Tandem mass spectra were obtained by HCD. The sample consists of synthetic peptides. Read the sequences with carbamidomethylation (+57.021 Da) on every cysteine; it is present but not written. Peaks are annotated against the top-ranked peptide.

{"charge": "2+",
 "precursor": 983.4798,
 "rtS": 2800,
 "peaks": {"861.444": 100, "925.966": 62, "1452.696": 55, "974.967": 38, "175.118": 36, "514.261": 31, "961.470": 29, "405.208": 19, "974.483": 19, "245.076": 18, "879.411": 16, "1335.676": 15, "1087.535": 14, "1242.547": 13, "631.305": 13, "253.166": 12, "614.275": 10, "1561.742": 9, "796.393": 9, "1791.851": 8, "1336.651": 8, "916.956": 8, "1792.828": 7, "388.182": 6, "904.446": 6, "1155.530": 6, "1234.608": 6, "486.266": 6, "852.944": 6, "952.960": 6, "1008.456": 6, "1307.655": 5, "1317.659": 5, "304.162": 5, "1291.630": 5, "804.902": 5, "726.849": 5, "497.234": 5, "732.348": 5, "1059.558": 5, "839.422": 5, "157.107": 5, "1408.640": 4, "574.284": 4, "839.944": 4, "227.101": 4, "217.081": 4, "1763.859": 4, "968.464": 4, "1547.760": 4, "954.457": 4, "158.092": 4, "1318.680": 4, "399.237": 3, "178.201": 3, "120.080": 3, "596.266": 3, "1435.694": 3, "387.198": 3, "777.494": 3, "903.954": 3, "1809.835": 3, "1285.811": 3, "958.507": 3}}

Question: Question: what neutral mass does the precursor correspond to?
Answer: 1964.945 Da, found by subtracting 1.00728 from the m/z and multiplying the difference by 2.

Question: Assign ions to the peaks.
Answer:
- y1 +R, 175.12
- y2 +E, 304.16
- y3 +T, 405.21
- y5 +PE, 631.31
- y6 +T, 732.35
- y7 +F, 879.41
- y8 +E, 1008.46
- y9 +F, 1155.53
- y10 +S, 1242.55
- y12 +PL, 1452.70
- y12 2+, 726.85
- y13 2+ +R, 804.90
- y14 2+ +I, 861.44
- y15 2+ +E, 925.97
- b2 +DE, 245.08
- b4 +IR, 514.26
- b8, 958.51
- b9 +E, 1087.54
- b10 +F, 1234.61
- b11 +T, 1335.68
- b13 +PE, 1561.74
- b15 +TE, 1791.85
- y1-H2O, 157.11
- y1-NH3, 158.09
- y3-H2O, 387.20
- y3-NH3, 388.18
- y5-NH3, 614.28
- y12-NH3, 1435.69
- y13-NH3 2+, 796.39
- y14-NH3 2+, 852.94
- y15-H2O 2+, 916.96
- b4-NH3, 497.23
- b11-H2O, 1317.66
- a2, 217.08
- a4, 486.27
- a11, 1307.66
- precursor-H2O 2+, 974.48
- precursor-NH3 2+, 974.97
- int. PE, 227.10
- int. EIR, 399.24
- int. PLSFE, 574.28
- immonium F, 120.08

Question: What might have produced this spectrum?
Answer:
* DEIRPLSFEFTPETER (confident, 99%)